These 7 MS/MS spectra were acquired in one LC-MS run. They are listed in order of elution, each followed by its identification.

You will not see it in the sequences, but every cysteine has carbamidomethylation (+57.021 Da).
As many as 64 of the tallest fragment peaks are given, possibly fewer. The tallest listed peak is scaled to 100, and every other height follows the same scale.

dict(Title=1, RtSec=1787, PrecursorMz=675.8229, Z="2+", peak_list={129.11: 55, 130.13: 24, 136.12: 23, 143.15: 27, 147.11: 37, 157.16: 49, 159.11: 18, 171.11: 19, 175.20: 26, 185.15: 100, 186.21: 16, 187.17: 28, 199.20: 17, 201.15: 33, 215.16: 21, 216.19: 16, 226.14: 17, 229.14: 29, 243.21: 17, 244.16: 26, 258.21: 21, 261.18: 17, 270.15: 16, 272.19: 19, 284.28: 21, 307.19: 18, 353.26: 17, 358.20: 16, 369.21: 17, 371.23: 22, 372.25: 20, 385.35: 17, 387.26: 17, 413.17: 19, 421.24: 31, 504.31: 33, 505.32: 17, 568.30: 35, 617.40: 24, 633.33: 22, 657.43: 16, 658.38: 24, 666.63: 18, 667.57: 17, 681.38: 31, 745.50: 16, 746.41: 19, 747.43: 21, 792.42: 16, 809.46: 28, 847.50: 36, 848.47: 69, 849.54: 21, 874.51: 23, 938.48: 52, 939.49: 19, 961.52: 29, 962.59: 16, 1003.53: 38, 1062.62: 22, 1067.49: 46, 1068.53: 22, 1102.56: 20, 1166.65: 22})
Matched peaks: y1-H2O 129.11, y1 147.11, a2 157.16, b2 185.15, b3 284.28, y2 307.19, a4 385.35, b4 413.17, y3 421.24, y4 568.30, y5 681.38, y6-NH3 792.42, y6 809.46, y7 938.48, y7 iso1 939.49, y8 1067.49, y8 iso1 1068.53, y9 1166.65
Interpretation: LAVEEQLM[Oxidation]NCK
Chance of being right: 99%
Formula: C55H95N15O20S2
Explained intensity: 37%
Cleavages seen: 9 of 10
From protein: Uncharacterized protein (A0A913WWE5)
Position in protein: 100-110

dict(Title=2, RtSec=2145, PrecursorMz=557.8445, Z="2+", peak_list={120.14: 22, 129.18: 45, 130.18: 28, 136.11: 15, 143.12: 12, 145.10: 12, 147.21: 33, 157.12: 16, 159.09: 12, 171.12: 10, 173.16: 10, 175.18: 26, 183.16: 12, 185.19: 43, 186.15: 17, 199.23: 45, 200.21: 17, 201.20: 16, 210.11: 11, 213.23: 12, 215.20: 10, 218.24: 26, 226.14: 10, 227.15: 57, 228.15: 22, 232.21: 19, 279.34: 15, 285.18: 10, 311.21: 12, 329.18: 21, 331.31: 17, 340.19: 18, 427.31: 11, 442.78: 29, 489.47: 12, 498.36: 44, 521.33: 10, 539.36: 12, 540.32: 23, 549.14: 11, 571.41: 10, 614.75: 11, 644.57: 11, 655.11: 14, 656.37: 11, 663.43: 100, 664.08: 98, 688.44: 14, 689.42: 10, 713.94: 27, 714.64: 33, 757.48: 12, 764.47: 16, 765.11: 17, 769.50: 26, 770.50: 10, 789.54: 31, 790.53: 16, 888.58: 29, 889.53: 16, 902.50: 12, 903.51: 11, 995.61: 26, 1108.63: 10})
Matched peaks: y1-H2O 129.18, y1 147.21, a2 199.23, b2 227.15, y3-H2O 285.18, b4 427.31, p-H2O^2+ 549.14, y8 688.44, y9 789.54, y9 iso1 790.53, y10 888.58, y10 iso1 889.53
Interpretation: ILVTGGTGLVGK
Chance of being right: 90%
Formula: C50H91N13O15
Explained intensity: 23%
Cleavages seen: 4 of 11
From protein: GDP-L-fucose synthase (A0A913WTQ8)
Position in protein: 8-19

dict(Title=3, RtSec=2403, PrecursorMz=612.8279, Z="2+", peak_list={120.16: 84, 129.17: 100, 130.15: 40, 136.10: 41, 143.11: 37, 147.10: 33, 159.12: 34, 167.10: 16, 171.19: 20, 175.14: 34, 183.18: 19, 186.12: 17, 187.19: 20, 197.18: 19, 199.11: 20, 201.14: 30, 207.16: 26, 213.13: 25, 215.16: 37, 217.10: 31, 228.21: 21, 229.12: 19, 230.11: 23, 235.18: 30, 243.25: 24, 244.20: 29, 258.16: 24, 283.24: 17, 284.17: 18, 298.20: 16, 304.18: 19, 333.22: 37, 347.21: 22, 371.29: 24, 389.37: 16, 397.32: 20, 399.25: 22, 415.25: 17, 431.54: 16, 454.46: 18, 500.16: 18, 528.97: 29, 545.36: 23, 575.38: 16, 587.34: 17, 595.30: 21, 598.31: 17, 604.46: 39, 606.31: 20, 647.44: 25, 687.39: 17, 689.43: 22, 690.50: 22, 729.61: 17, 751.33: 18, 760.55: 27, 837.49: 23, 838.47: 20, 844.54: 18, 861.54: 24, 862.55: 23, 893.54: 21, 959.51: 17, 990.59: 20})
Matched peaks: y1-H2O 129.17, y1 147.10, a2 207.16, b2 235.18, y3 347.21, y8^2+ 431.54, y6 647.44, y7 760.55, y8-NH3 844.54, y8 861.54, y9 990.59
Interpretation: FSETLNSVISK
Chance of being right: 98%
Formula: C54H89N13O19
Explained intensity: 21%
Cleavages seen: 6 of 10
From protein: Uncharacterized protein (A0A913WWD4)
Position in protein: 999-1009

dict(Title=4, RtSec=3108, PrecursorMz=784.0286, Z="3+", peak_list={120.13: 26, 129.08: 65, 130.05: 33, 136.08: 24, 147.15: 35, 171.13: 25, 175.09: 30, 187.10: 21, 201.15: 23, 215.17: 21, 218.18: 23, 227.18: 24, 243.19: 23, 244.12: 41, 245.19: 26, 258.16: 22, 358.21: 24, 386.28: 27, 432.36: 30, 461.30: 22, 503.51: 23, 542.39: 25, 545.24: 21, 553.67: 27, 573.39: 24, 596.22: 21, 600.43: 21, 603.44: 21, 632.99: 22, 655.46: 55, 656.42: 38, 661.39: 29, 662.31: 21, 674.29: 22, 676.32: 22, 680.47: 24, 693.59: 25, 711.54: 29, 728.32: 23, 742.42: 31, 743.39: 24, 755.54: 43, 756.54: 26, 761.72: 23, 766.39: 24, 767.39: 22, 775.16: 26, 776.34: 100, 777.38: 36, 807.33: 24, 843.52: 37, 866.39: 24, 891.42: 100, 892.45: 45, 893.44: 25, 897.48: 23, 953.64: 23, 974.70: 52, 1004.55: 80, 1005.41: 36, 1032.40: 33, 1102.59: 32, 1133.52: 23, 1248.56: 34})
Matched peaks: y1-H2O 129.08, y1 147.15, y2-NH3 201.15, y2 218.18, a4 386.28, y4 461.30, b5 542.39, y5-NH3 573.39, b11-H2O^2+ 600.43, b6 655.46, y6 661.39, b12^2+ 674.29, b7 742.42, y7 776.34, y7 iso1 777.38, b8 843.52, y8 891.42, y8 iso1 892.45, y9 1004.55, y9 iso1 1005.41, b10 or b20^2+ 1102.59, y10 1133.52, y11 1248.56
Interpretation: KLDGQISTMQDELDDAENEAK
Chance of being right: 99%
Formula: C95H156N26O41S
Explained intensity: 46%
Cleavages seen: 13 of 20

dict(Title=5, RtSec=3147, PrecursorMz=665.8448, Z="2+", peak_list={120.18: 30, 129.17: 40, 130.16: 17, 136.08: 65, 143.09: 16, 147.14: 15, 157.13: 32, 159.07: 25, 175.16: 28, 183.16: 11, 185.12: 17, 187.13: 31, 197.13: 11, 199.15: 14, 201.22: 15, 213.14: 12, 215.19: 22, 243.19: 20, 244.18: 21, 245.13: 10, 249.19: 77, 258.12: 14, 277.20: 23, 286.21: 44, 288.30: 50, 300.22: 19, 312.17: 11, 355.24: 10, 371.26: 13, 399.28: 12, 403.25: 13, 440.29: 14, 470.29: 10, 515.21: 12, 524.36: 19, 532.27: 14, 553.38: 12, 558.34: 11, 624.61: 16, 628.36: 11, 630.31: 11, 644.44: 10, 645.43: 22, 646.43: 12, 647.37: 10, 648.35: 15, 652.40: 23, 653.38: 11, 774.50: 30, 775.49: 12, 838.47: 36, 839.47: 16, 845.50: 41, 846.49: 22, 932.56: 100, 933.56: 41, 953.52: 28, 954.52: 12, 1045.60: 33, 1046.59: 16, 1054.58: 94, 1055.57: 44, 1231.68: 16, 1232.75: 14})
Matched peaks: a2 129.17, b2 157.13, y1 175.16, a3 258.12, b3 286.21, y2 288.30, a4 371.26, b4 399.28, y3 403.25, y4 532.27, y5-NH3 628.36, y5 645.43, y5 iso1 646.43, y6 774.50, y6 iso1 775.49, y7 845.50, y7 iso1 846.49, y8 932.56, y8 iso1 933.56, y9 1045.60, y9 iso1 1046.59, y11 1231.68, y11 iso1 1232.75
Interpretation: VGELSAELEDLR
Chance of being right: 99%
Formula: C56H95N15O22
Explained intensity: 41%
Cleavages seen: 11 of 11

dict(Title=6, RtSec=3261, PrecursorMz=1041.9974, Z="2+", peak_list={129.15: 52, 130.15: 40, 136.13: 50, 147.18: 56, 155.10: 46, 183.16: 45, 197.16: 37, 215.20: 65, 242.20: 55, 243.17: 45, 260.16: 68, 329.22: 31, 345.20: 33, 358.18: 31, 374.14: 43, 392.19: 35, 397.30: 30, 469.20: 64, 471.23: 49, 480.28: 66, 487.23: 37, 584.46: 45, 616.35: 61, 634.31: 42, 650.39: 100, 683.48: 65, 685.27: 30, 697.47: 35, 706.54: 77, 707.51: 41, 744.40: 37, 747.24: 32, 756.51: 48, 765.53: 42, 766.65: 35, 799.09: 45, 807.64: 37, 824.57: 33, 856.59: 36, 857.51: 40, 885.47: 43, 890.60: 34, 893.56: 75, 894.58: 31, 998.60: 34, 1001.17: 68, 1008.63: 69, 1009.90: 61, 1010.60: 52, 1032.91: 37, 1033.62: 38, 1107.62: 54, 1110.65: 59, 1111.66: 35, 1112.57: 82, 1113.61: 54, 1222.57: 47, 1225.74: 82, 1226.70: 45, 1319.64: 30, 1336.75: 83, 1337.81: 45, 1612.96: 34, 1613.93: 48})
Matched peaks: y1-H2O 129.15, imm. Y 136.13, y1 147.18, a2 215.20, y2-H2O 242.20, y2 260.16, b4-H2O 469.20, y4 480.28, b4 487.23, b5 634.31, y6 650.39, b6 747.24, y7 765.53, y14^2+ 799.09, y15^2+ 856.59, y8 893.56, y8 iso1 894.58, y9 1008.63, p-H2O^2+ 1032.91, y10 1107.62, y11 1222.57, y12 1336.75, y12 iso1 1337.81
Interpretation: ELEDM[Oxidation]INDVDKDGLGYIK
Chance of being right: 99%
Formula: C89H143N21O34S
Explained intensity: 40%
Cleavages seen: 13 of 17
From protein: EF-hand domain-containing protein (A0A913YXA9)
Position in protein: 199-216

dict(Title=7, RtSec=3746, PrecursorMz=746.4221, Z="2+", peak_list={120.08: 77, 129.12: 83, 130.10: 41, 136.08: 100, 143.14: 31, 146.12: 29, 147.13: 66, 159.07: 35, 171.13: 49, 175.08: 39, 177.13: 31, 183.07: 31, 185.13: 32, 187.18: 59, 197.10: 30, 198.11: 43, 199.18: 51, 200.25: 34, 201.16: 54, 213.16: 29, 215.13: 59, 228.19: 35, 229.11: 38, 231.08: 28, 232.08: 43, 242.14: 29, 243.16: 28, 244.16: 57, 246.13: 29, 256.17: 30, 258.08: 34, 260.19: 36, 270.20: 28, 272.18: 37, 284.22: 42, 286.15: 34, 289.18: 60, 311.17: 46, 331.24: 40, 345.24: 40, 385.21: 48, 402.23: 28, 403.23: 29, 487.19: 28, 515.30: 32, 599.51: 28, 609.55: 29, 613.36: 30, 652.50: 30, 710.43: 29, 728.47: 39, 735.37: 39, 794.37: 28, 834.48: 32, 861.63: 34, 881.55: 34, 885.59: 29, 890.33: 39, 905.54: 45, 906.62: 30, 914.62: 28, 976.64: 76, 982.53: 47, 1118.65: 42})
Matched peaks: imm. F 120.08, y1-H2O 129.12, y1 147.13, a2 187.18, b2-H2O 197.10, b2 215.13, y2-H2O 242.14, y2 260.19, b3-H2O 284.22, b4-H2O 385.21, b4 403.23, y7 735.37, y8 834.48, y9 905.54, y9 iso1 906.62, y10 976.64
Interpretation: LTSTIAAVDAAAFLK
Chance of being right: 99%
Formula: C68H114N16O21
Explained intensity: 30%
Cleavages seen: 8 of 14
From protein: Epidermal growth factor receptor substrate 15-like 1 (A0A913WY62)
Position in protein: 32-46

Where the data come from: Biological source: Exaiptasia diaphana. Experimental condition: material: host tissue fraction (symbionts removed). Cleavage enzyme: trypsin. Tandem mass spectra were obtained on Orbitrap Fusion Lumos by means of HCD fragmentation. Fragments were measured at unit resolution, so match them within 0.5 m/z.